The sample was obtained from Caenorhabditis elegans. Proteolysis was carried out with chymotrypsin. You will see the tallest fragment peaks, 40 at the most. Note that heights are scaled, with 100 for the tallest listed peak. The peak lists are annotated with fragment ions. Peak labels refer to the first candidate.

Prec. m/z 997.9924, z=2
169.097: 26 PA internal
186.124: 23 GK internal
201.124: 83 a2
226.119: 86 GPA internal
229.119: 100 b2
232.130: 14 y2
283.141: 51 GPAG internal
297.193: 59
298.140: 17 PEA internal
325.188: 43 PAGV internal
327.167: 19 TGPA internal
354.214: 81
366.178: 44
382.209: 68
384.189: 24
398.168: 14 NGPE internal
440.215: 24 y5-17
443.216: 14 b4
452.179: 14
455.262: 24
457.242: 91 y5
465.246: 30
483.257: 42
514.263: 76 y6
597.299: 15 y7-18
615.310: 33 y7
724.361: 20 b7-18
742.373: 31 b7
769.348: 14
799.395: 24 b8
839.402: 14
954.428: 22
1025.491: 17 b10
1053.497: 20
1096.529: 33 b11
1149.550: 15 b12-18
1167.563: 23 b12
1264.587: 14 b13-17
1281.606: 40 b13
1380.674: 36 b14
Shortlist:
  DLVDGKNGPEAANVTGPAGVN	99%
Formula: C83H135N25O32
Calculated mass: 1993.9705 Da
Precursor mass error: -0.1 ppm
Matched intensity: 68%
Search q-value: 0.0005
Source protein: CSD domain-containing protein (cey-3, P91398)
Organism: Caenorhabditis elegans
Peptide ends: one end was not made by the enzyme
Stretches of unproven order: D1-L2, V3-D4, G5-N7, P9-E10, P17-G19, V20-N21